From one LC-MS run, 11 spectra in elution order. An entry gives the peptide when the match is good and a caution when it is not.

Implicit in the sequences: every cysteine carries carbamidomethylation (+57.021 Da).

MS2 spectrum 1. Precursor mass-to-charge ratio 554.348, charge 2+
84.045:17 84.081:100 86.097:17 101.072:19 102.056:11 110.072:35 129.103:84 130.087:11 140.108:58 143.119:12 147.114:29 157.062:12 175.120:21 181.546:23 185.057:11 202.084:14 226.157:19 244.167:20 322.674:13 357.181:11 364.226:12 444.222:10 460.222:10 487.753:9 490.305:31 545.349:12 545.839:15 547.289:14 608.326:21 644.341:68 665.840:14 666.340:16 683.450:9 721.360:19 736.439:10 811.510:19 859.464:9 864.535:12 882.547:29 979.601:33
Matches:
* KPAGAAK[Propionyl]K[Propionyl]PK (90%)
Cleavages seen: 6 of 9 | Precursor neutral mass: 1106.681 Da
Peak labels:
84.045 17 unassigned
84.081 100 immonium K-NH3
86.097 17 unassigned
101.072 19 unassigned
102.056 11 unassigned
110.072 35 unassigned
129.103 84 y1-H2O
130.087 11 y1-NH3
140.108 58 unassigned
143.119 12 unassigned
147.114 29 y1
157.062 12 unassigned
175.120 21 unassigned
181.546 23 unassigned
185.057 11 unassigned
202.084 14 unassigned
226.157 19 b2
244.167 20 y2
322.674 13 unassigned
357.181 11 unassigned
364.226 12 unassigned
444.222 10 unassigned
460.222 10 unassigned
487.753 9 unassigned
490.305 31 y9++
545.349 12 precursor-H2O++
545.839 15 precursor-NH3++
547.289 14 unassigned
608.326 21 unassigned
644.341 68 unassigned
665.840 14 unassigned
666.340 16 unassigned
683.450 9 y5
721.360 19 unassigned
736.439 10 unassigned
811.510 19 y7
859.464 9 unassigned
864.535 12 b8
882.547 29 y8
979.601 33 y9

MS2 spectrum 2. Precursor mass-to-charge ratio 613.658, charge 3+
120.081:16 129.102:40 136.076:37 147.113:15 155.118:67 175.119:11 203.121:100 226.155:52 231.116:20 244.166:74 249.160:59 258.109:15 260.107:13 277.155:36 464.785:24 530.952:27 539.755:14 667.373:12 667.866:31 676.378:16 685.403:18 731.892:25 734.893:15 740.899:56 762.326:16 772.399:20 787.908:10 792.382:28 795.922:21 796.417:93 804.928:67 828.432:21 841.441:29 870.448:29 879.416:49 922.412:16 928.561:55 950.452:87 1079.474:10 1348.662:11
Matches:
* VMQEQGTHPKFQK[Propionyl]PK (55%)
* VMQEQGTHPK[Propionyl]FQKPK (30%)
* something unlisted (15%)
Same sequence; the site is what is uncertain.
Organism: Homo sapiens | Precursor neutral mass: 1837.952 Da
Peak labels for the leading candidate:
120.081 16 immonium F
129.102 40 y1-H2O
136.076 37 unassigned
147.113 15 y1
155.118 67 unassigned
175.119 11 unassigned
203.121 100 a2
226.155 52 y2-H2O
231.116 20 b2
244.166 74 y2
249.160 59 unassigned
258.109 15 QE internal
260.107 13 MQ internal
277.155 36 unassigned
464.785 24 y7++
530.952 27 unassigned
539.755 14 unassigned
667.373 12 y11-H2O++
667.866 31 y11-NH3++
676.378 16 y11++
685.403 18 PKFQK[Propionyl] internal
731.892 25 y12-H2O++
734.893 15 unassigned
740.899 56 y12++
762.326 16 unassigned
772.399 20 unassigned
787.908 10 unassigned
792.382 28 unassigned
795.922 21 y13-H2O++
796.417 93 y13-NH3++
804.928 67 y13++
828.432 21 unassigned
841.441 29 unassigned
870.448 29 y14++
879.416 49 unassigned
922.412 16 unassigned
928.561 55 y7
950.452 87 unassigned
1079.474 10 unassigned
1348.662 11 unassigned

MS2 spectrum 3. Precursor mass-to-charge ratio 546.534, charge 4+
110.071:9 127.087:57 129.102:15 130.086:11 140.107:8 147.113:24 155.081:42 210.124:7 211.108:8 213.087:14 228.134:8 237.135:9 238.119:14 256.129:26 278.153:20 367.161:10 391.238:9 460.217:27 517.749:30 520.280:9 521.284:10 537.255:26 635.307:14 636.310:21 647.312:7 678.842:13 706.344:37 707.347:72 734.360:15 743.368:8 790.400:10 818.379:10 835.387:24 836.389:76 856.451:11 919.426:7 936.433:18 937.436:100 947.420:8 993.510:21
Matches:
* WGAK[Propionyl]TVQGSGHQEHINIHK (35%)
* something unlisted (65%)
Precursor neutral mass: 2182.107 Da
Peak labels:
110.071 9 immonium H
127.087 57 unassigned
129.102 15 y1-H2O
130.086 11 y1-NH3
140.107 8 unassigned
147.113 24 y1
155.081 42 unassigned
210.124 7 unassigned
211.108 8 unassigned
213.087 14 unassigned
228.134 8 unassigned
237.135 9 unassigned
238.119 14 unassigned
256.129 26 unassigned
278.153 20 unassigned
367.161 10 unassigned
391.238 9 unassigned
460.217 27 unassigned
517.749 30 unassigned
520.280 9 unassigned
521.284 10 unassigned
537.255 26 unassigned
635.307 14 unassigned
636.310 21 unassigned
647.312 7 b12++
678.842 13 y12++
706.344 37 unassigned
707.347 72 unassigned
734.360 15 y13-NH3++
743.368 8 unassigned
790.400 10 unassigned
818.379 10 unassigned
835.387 24 unassigned
836.389 76 unassigned
856.451 11 unassigned
919.426 7 unassigned
936.433 18 unassigned
937.436 100 unassigned
947.420 8 unassigned
993.510 21 unassigned

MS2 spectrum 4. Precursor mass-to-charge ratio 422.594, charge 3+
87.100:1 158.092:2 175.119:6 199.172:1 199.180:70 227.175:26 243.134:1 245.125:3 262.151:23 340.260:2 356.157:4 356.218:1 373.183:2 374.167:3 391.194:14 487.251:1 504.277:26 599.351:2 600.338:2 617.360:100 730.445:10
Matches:
* AIRPQIDLK[Propionyl]R (30%)
* something unlisted (70%)
Precursor neutral mass: 1264.760 Da
Peak labels:
87.100 1 unassigned
158.092 2 y1-NH3
175.119 6 y1
199.172 1 unassigned
199.180 70 unassigned
227.175 26 unassigned
243.134 1 unassigned
245.125 3 unassigned
262.151 23 unassigned
340.260 2 unassigned
356.157 4 unassigned
356.218 1 unassigned
373.183 2 unassigned
374.167 3 unassigned
391.194 14 unassigned
487.251 1 unassigned
504.277 26 unassigned
599.351 2 unassigned
600.338 2 unassigned
617.360 100 unassigned
730.445 10 unassigned

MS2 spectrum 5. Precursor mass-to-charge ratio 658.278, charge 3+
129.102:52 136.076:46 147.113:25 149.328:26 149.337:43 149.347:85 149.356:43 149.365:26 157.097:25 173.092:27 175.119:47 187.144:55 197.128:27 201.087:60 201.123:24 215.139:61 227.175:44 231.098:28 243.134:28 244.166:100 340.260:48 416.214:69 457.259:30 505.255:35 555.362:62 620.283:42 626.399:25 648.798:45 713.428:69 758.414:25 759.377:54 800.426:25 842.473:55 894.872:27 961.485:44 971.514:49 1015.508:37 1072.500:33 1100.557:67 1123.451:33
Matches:
* SPCYVDKN[Deamidated]CDLDVACR (85%)
* something unlisted (15%)
Cleavages seen: 5 of 15 | Organism: Homo sapiens | Precursor neutral mass: 1971.812 Da
Peak labels:
129.102 52 unassigned
136.076 46 immonium Y
147.113 25 unassigned
149.328 26 unassigned
149.337 43 unassigned
149.347 85 unassigned
149.356 43 unassigned
149.365 26 unassigned
157.097 25 a2
173.092 27 unassigned
175.119 47 y1
187.144 55 unassigned
197.128 27 unassigned
201.087 60 unassigned
201.123 24 unassigned
215.139 61 unassigned
227.175 44 unassigned
231.098 28 unassigned
243.134 28 unassigned
244.166 100 unassigned
340.260 48 unassigned
416.214 69 unassigned
457.259 30 unassigned
505.255 35 y4
555.362 62 unassigned
620.283 42 y5
626.399 25 unassigned
648.798 45 unassigned
713.428 69 unassigned
758.414 25 unassigned
759.377 54 unassigned
800.426 25 unassigned
842.473 55 unassigned
894.872 27 y14++
961.485 44 unassigned
971.514 49 unassigned
1015.508 37 unassigned
1072.500 33 unassigned
1100.557 67 unassigned
1123.451 33 y9

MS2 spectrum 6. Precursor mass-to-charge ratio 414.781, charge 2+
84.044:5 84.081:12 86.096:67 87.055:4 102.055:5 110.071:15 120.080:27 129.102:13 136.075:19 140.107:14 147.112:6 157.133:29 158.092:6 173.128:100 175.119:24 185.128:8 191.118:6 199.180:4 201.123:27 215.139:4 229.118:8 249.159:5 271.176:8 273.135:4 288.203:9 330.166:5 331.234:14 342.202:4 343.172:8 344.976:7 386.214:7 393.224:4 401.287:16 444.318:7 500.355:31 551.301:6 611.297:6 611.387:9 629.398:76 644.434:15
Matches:
* ALSLLK[Propionyl]K (60%)
* something unlisted (40%)
Precursor neutral mass: 827.547 Da
Peak labels:
84.044 5 unassigned
84.081 12 immonium K-NH3
86.096 67 immonium L/I
87.055 4 unassigned
102.055 5 unassigned
110.071 15 unassigned
120.080 27 unassigned
129.102 13 y1-H2O
136.075 19 unassigned
140.107 14 unassigned
147.112 6 y1
157.133 29 a2
158.092 6 unassigned
173.128 100 unassigned
175.119 24 unassigned
185.128 8 b2
191.118 6 unassigned
199.180 4 unassigned
201.123 27 unassigned
215.139 4 unassigned
229.118 8 unassigned
249.159 5 unassigned
271.176 8 unassigned
273.135 4 unassigned
288.203 9 unassigned
330.166 5 unassigned
331.234 14 y2
342.202 4 unassigned
343.172 8 unassigned
344.976 7 unassigned
386.214 7 unassigned
393.224 4 unassigned
401.287 16 unassigned
444.318 7 y3
500.355 31 unassigned
551.301 6 unassigned
611.297 6 unassigned
611.387 9 unassigned
629.398 76 unassigned
644.434 15 y5

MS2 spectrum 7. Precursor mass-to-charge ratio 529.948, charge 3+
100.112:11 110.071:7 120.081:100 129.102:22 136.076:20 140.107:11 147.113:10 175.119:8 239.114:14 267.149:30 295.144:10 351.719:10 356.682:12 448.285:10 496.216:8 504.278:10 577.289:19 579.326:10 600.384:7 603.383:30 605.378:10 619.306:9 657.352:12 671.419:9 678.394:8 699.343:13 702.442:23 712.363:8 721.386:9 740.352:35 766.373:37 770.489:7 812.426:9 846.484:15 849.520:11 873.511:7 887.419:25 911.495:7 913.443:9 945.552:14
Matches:
* FN[Deamidated]GSHVVGSPFK[Propionyl]VR (40%)
* something unlisted (60%)
Precursor neutral mass: 1586.822 Da
Peak labels:
100.112 11 unassigned
110.071 7 immonium H
120.081 100 immonium F
129.102 22 unassigned
136.076 20 unassigned
140.107 11 unassigned
147.113 10 unassigned
175.119 8 y1
239.114 14 unassigned
267.149 30 unassigned
295.144 10 unassigned
351.719 10 y5++
356.682 12 unassigned
448.285 10 unassigned
496.216 8 unassigned
504.278 10 unassigned
577.289 19 unassigned
579.326 10 unassigned
600.384 7 unassigned
603.383 30 unassigned
605.378 10 y4
619.306 9 unassigned
657.352 12 unassigned
671.419 9 unassigned
678.394 8 unassigned
699.343 13 unassigned
702.442 23 unassigned
712.363 8 unassigned
721.386 9 unassigned
740.352 35 unassigned
766.373 37 unassigned
770.489 7 unassigned
812.426 9 unassigned
846.484 15 y7
849.520 11 unassigned
873.511 7 unassigned
887.419 25 unassigned
911.495 7 unassigned
913.443 9 unassigned
945.552 14 y8

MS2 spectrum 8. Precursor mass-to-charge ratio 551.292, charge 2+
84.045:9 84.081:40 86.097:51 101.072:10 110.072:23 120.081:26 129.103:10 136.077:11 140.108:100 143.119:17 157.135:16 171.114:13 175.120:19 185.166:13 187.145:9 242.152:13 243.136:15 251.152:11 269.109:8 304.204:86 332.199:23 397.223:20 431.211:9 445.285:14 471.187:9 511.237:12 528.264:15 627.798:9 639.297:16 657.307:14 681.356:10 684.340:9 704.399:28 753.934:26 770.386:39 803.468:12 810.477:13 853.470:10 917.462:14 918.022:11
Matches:
* K[Propionyl]FLEMHQL (90%)
Cleavages seen: 5 of 7 | Organism: Homo sapiens | Precursor neutral mass: 1100.569 Da
Peak labels:
84.045 9 immonium E-H2O
84.081 40 unassigned
86.097 51 immonium L/I
101.072 10 immonium Q
110.072 23 immonium H
120.081 26 immonium F
129.103 10 unassigned
136.077 11 unassigned
140.108 100 unassigned
143.119 17 unassigned
157.135 16 a1
171.114 13 unassigned
175.120 19 unassigned
185.166 13 unassigned
187.145 9 unassigned
242.152 13 y2-H2O
243.136 15 y2-NH3
251.152 11 unassigned
269.109 8 MH internal
304.204 86 a2
332.199 23 b2
397.223 20 y3
431.211 9 unassigned
445.285 14 b3
471.187 9 unassigned
511.237 12 y4-NH3
528.264 15 y4
627.798 9 unassigned
639.297 16 y5-H2O
657.307 14 y5
681.356 10 unassigned
684.340 9 unassigned
704.399 28 unassigned
753.934 26 unassigned
770.386 39 y6
803.468 12 unassigned
810.477 13 unassigned
853.470 10 unassigned
917.462 14 y7
918.022 11 unassigned

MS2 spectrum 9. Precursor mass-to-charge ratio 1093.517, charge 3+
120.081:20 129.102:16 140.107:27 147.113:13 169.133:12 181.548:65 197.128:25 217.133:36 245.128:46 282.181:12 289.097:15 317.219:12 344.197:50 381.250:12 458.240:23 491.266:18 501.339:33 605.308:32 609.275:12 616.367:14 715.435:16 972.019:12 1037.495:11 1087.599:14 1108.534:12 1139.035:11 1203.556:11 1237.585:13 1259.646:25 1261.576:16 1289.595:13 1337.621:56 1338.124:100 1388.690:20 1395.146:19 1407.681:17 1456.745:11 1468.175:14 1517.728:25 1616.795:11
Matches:
* FPVFNPATEEELCQVEEGDKEDVDK[Propionyl]AVK (90%)
Cleavages seen: 15 of 27 | Organism: Homo sapiens | Precursor neutral mass: 3277.529 Da
Peak labels:
120.081 20 immonium F
129.102 16 y1-H2O
140.107 27 unassigned
147.113 13 y1
169.133 12 PV-CO internal
181.548 65 unassigned
197.128 25 PV internal
217.133 36 a2
245.128 46 b2
282.181 12 unassigned
289.097 15 CQ internal
317.219 12 y3
344.197 50 b3
381.250 12 unassigned
458.240 23 PVFN internal
491.266 18 b4
501.339 33 y4
605.308 32 b5
609.275 12 unassigned
616.367 14 y5
715.435 16 y6
972.019 12 unassigned
1037.495 11 unassigned
1087.599 14 y9
1108.534 12 unassigned
1139.035 11 unassigned
1203.556 11 unassigned
1237.585 13 unassigned
1259.646 25 y11
1261.576 16 b11
1289.595 13 unassigned
1337.621 56 y23++
1338.124 100 y23++ M+1
1388.690 20 y12
1395.146 19 unassigned
1407.681 17 unassigned
1456.745 11 unassigned
1468.175 14 y25++
1517.728 25 y13
1616.795 11 y14

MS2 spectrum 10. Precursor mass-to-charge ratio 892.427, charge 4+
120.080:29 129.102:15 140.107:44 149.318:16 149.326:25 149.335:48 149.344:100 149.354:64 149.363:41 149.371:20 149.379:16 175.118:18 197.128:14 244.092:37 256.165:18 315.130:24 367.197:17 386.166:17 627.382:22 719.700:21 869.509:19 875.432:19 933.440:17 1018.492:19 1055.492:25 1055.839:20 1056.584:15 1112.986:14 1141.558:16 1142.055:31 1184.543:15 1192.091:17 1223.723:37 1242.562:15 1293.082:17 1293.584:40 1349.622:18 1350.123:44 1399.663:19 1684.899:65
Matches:
* GADAAQAK[Propionyl]VLTFLDSHCECNEHWLEPLLER with an M+1 precursor (40%)
* something unlisted (60%)
Precursor neutral mass: 3565.679 Da (M+1 peak)
Peak labels:
120.080 29 immonium F
129.102 15 unassigned
140.107 44 unassigned
149.318 16 unassigned
149.326 25 unassigned
149.335 48 unassigned
149.344 100 unassigned
149.354 64 unassigned
149.363 41 unassigned
149.371 20 unassigned
149.379 16 unassigned
175.118 18 y1
197.128 14 unassigned
244.092 37 b3
256.165 18 unassigned
315.130 24 b4
367.197 17 unassigned
386.166 17 b5
627.382 22 y5
719.700 21 unassigned
869.509 19 y7
875.432 19 unassigned
933.440 17 unassigned
1018.492 19 unassigned
1055.492 25 unassigned
1055.839 20 unassigned
1056.584 15 unassigned
1112.986 14 unassigned
1141.558 16 unassigned
1142.055 31 unassigned
1184.543 15 unassigned
1192.091 17 unassigned
1223.723 37 unassigned
1242.562 15 y19++
1293.082 17 y20++
1293.584 40 y20++ M+1
1349.622 18 y21++
1350.123 44 y21++ M+1
1399.663 19 unassigned
1684.899 65 unassigned

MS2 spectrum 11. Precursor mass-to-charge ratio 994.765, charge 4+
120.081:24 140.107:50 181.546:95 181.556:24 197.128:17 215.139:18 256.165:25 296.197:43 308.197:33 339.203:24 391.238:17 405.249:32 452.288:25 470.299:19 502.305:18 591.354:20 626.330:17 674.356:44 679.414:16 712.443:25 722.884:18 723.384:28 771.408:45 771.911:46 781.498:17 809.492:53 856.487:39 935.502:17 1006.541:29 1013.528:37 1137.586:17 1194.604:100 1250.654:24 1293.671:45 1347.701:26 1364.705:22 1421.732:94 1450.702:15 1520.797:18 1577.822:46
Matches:
* LAALNPESNTAGLDIFAK[Propionyl]FSAYIK[Propionyl]NSNPALNDNLEK (10%)
* LAALNPESNTAGLDIFAKFSAYIK[Propionyl]NSNPALNDNLEK[Propionyl] (10%)
* LAALNPESNTAGLDIFAK[Propionyl]FSAYIKNSNPALNDNLEK[Propionyl] (5%)
* something unlisted (75%)
Same sequence; the site is what is uncertain.
Precursor neutral mass: 3975.031 Da
Peak labels for the leading candidate:
120.081 24 immonium F
140.107 50 unassigned
181.546 95 unassigned
181.556 24 unassigned
197.128 17 unassigned
215.139 18 unassigned
256.165 25 b3
296.197 43 unassigned
308.197 33 unassigned
339.203 24 unassigned
391.238 17 unassigned
405.249 32 unassigned
452.288 25 unassigned
470.299 19 unassigned
502.305 18 unassigned
591.354 20 unassigned
626.330 17 unassigned
674.356 44 unassigned
679.414 16 unassigned
712.443 25 unassigned
722.884 18 unassigned
723.384 28 unassigned
771.408 45 unassigned
771.911 46 unassigned
781.498 17 unassigned
809.492 53 unassigned
856.487 39 unassigned
935.502 17 unassigned
1006.541 29 b19-H2O++
1013.528 37 y9
1137.586 17 unassigned
1194.604 100 unassigned
1250.654 24 unassigned
1293.671 45 unassigned
1347.701 26 unassigned
1364.705 22 unassigned
1421.732 94 unassigned
1450.702 15 unassigned
1520.797 18 unassigned
1577.822 46 unassigned

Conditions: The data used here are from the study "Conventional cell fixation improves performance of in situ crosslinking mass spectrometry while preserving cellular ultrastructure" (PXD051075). The study's record names Escherichia coli and Homo sapiens. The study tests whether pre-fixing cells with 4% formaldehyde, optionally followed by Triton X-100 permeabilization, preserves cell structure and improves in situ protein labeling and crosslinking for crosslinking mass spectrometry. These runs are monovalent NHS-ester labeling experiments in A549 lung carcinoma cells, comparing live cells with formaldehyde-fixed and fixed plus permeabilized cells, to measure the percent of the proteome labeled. Sample conditions: strain: A549; material: cells; treatment: no fixation; dose: 1 mM labeling reagent; time: 30 min labeling; medium: Ham's F-12K with 10% FBS. Digestion: trypsin. Instrument: Orbitrap Eclipse; fragmentation: HCD.